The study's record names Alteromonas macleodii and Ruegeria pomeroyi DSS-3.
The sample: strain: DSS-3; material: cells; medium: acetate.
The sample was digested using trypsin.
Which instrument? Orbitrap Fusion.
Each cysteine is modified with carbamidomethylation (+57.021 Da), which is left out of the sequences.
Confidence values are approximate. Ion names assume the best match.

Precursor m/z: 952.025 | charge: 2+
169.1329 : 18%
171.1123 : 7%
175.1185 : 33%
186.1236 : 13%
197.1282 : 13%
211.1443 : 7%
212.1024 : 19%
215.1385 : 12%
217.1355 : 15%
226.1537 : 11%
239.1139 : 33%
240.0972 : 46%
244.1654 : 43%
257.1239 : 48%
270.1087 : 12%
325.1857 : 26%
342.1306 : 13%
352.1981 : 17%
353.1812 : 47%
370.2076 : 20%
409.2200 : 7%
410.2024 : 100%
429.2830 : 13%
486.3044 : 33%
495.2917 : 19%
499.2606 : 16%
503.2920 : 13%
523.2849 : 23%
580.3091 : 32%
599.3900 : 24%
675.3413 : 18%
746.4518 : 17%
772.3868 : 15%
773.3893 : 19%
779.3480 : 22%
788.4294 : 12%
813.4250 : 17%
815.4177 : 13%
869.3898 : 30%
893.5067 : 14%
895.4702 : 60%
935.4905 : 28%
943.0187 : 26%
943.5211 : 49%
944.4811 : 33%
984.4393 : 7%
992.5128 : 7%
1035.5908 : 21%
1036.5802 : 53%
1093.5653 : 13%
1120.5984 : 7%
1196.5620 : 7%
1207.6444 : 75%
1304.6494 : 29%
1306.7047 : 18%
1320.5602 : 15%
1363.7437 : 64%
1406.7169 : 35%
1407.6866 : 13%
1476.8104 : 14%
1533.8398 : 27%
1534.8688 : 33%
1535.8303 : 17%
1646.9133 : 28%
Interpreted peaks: {"b4-NH3": 410.2024, "y12": 1207.6444, "y14": 1363.7437, "precursor-NH3^2": 943.5211, "b2": 257.1239, "b3-NH3": 353.1812, "b2-NH3": 240.0972, "y2": 244.1654, "y5": 486.3044, "b2-H2O": 239.1139, "b6-NH3": 580.3091, "b13": 1304.6494, "y17": 1646.9133, "y16": 1533.8398, "precursor-H2O^2": 943.0187, "y6": 599.3900, "b5-NH3": 523.2849, "y10": 1035.5908, "b3": 370.2076, "y13": 1306.7047, "b3-H2O": 352.1981, "y7": 746.4518, "y15": 1476.8104, "y8": 893.5067, "y4": 429.2830, "int GK": 186.1236, "y2-H2O": 226.1537, "b11-H2O": 992.5128, "int LG": 171.1123, "b4-H2O": 409.2200}
Sequence: QQLGLGVGDAAFFLGGKPK
Confidence: 0.99
Modified residues: none
Formula: C88H139N23O24
Bond coverage: 13 of 18
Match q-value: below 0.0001
Protein: Aspartate--tRNA(Asp/Asn) ligase (aspS, Q5LUX6)
Position in protein: 388-406
Species: Ruegeria pomeroyi
Precursor neutral mass: 1902.035 Da
Order taken from the database: G8-D9, G16-K17, P18-K19
Probable second peptide in the scan: DNIRPLVIDFMNTNSR, 2+, precursor 952.99. Ions: y1 175.1185, b4 499.2606, y7 869.3898, b9 1036.5802, y10 1196.5620